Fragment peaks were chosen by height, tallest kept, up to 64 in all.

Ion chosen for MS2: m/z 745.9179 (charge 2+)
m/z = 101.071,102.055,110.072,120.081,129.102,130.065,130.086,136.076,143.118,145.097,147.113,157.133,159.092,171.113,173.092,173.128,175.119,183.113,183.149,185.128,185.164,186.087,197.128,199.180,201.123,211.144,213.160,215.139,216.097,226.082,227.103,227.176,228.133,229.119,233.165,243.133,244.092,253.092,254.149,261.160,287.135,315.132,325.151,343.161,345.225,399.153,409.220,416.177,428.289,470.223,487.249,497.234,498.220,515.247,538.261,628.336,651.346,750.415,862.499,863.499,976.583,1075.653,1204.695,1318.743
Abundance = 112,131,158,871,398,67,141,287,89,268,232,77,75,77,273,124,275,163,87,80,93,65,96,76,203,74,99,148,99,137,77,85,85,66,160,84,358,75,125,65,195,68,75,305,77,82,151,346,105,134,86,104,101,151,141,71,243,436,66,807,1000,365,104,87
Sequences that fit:
- TANEVIIVIEAYR | near certain
Modified residues: none | Molecular formula: C67H111N17O21 | Observed mass: 1489.821 Da | Order not shown by the fragments: T1-A2, A11-Y12
Explained peaks: y8 at 976.583, y7 at 863.499, y6 at 750.415, y9 at 1075.653, int. NE at 244.092, b4 at 416.177, int. NEV at 343.161, imm Y at 136.076, y1 at 175.119, b2 at 173.092, a2 at 145.097, y5 at 651.346, int. EV-28 at 201.123, b3 at 287.135, y3 at 409.220, b5 at 515.247, int. IE-28 at 215.139, y4 at 538.261, int. NE-18 at 226.082, imm E at 102.055, b5-18 at 497.234, y10 at 1204.695, b5-17 at 498.220, int. NE-28 at 216.097, int. VI at 213.160, int. VI-28 at 185.164, y11 at 1318.743, a5 at 487.249, int. II at 227.176, int. IE at 243.133, b4-17 at 399.153, int. II-28 at 199.180, int. NEV-18 at 325.151, b6 at 628.336, int. ANE at 315.132, int. EV at 229.119, int. AN at 186.087

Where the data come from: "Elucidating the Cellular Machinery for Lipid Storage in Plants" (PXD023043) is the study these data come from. Biological source: Nicotiana benthamiana. Leaf lysate GFP-Trap affinity capture, SDS elution, stacking-gel concentration, reduction/alkylation, in-gel trypsin digestion; nanoLC (EASY-nLC 1000, PepMap C18) MS/MS on Q Exactive. Recorded for this sample: material: leaf GFP affinity capture eluate; extract: GFP-Trap pull-down, in-gel trypsin digest. Cleavage enzyme: trypsin. Mass spectrometer: Q Exactive.